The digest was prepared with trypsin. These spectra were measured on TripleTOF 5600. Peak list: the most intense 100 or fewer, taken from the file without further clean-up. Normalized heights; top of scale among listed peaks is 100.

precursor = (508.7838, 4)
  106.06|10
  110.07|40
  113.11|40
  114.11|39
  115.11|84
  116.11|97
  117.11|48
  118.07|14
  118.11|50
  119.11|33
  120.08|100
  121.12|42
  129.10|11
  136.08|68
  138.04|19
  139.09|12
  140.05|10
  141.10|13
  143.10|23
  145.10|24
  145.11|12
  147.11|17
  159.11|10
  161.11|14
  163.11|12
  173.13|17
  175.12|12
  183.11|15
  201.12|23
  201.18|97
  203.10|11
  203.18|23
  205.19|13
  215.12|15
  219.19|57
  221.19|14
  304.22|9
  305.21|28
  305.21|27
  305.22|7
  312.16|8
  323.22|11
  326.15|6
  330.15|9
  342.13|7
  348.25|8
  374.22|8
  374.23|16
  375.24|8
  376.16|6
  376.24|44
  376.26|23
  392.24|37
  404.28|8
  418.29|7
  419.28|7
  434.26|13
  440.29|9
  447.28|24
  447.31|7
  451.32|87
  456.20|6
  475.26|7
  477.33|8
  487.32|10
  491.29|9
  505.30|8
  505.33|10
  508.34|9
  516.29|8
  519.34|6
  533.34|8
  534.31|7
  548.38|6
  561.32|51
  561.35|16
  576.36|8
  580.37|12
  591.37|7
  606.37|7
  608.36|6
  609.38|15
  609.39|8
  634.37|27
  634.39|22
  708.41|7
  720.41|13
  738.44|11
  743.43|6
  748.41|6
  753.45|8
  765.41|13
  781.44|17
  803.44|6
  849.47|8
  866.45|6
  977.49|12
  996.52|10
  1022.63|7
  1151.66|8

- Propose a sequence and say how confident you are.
  [iTRAQ8plex]-AANFGTEVTVEGTK[iTRAQ8plex] [0.99]

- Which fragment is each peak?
  113.11 = tag reporter, 114.11 = tag reporter, 115.11 = tag reporter, 116.11 = tag reporter, 117.11 = tag reporter, 118.11 = tag reporter, 119.11 = tag reporter, 121.12 = tag reporter, 305.21 = whole tag, 348.25 = a1, 376.24 = b1, 419.28 = a2, 447.28 = b2, 451.32 = y1, 533.34 = a3, 561.32 = b3, 591.37 = y3-H2O, 609.39 = y3, 720.41 = y4-H2O, 738.44 = y4, 748.41 = b5-NH3, 765.41 = b5, 866.45 = b6, 977.49 = b7-H2O

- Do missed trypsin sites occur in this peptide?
  It has none.

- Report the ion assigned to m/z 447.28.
  The peak at m/z 447.28 is b2: the first 2 residues (AA), charge 1+.

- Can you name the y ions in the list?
  y1, y3 and y4.